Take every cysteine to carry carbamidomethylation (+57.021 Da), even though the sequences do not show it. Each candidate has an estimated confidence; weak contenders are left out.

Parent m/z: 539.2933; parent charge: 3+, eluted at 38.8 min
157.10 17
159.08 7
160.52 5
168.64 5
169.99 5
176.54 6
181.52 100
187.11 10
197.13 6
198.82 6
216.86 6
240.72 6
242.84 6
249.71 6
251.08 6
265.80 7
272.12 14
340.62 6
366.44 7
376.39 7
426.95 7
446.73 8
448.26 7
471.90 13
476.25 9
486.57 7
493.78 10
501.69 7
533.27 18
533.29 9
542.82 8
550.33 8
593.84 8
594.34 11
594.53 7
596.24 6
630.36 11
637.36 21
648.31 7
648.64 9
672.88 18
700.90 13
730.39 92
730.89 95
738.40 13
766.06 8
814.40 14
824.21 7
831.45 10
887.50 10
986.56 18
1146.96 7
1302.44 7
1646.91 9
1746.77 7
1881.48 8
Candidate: GVDASSIVEKGDLVAR
Conf.: very strong
Modified residues: none | Error: +0.2 ppm | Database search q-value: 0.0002 | Neutral mass: 1614.858 Da | Residues whose order the peaks leave open: G1-V2, E9-K10, G11-R16
Ions assigned:
y(6)	630.36
y(8)	887.50
y(9)	986.56
y(9)++	493.78
y(10)++	550.33
y(11)++	593.84
y(12)++	637.36
y(13)++	672.88
y(14)++	730.39
b(2)	157.10
b(3)	272.12
precursor-H2O+++	533.29
y(11)++ isotope	594.34
y(14)++ isotope	730.89

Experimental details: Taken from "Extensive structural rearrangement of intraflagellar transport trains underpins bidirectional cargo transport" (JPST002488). Biological source: Chlamydomonas reinhardtii. The sample: strain: CC-4422 (dhc1b-3, mt+); genotype: dhc1b-3 temperature-sensitive dynein-2 heavy chain mutant; material: cilia; treatment: 34 °C for 10 hours, in situ DSSO cross-linking; medium: Tris-acetate-phosphate (TAP); extract: DSSO cross-linked peptides, size exclusion chromatography fraction; fraction: SEC C4. Proteins were digested with trypsin. MS used: Orbitrap Eclipse.